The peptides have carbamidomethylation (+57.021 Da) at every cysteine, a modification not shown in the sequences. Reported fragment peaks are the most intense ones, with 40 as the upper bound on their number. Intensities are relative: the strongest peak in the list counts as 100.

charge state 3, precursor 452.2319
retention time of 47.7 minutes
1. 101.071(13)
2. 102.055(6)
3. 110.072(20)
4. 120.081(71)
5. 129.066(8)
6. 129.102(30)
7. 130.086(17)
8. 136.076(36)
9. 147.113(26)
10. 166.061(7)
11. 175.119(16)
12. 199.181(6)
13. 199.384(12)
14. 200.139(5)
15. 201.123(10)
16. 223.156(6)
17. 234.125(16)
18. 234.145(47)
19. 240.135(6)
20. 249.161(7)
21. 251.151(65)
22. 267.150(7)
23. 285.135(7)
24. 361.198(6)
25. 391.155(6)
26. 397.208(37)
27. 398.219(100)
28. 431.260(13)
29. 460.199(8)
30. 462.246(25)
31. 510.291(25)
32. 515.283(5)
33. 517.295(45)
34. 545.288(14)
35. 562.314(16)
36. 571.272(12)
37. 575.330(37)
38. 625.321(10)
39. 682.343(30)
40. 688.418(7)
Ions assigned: 147.11 y(1) +K; 234.15 y(2) +S; 397.21 y(3) +Y; 510.29 y(4) +L; 625.32 y(5) +D; 682.34 y(6) +G; 251.15 b(2) +LH; 398.22 b(3) +F; 545.29 b(4) +F; 129.10 y(1)-H2O; 130.09 y(1)-NH3; 223.16 a(2); 517.30 a(4); 285.14 internal-HF; 101.07 immonium Q; 110.07 immonium H; 120.08 immonium F; 136.08 immonium Y
ID: LHFFQGDLYSK
Probability: 0.99
Theoretical neutral mass: 1353.6717 Da; Precursor mass error: +1.6 ppm; Backbone bonds with an ion: 9 of 10; Precursor neutral mass: 1353.674 Da; Residues whose order the peaks leave open: L1-H2

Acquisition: Experimental condition: organism: Treponema phagedenis; material: cell pellet. Protein digestion was performed with trypsin. Instrument of acquisition: Q Exactive.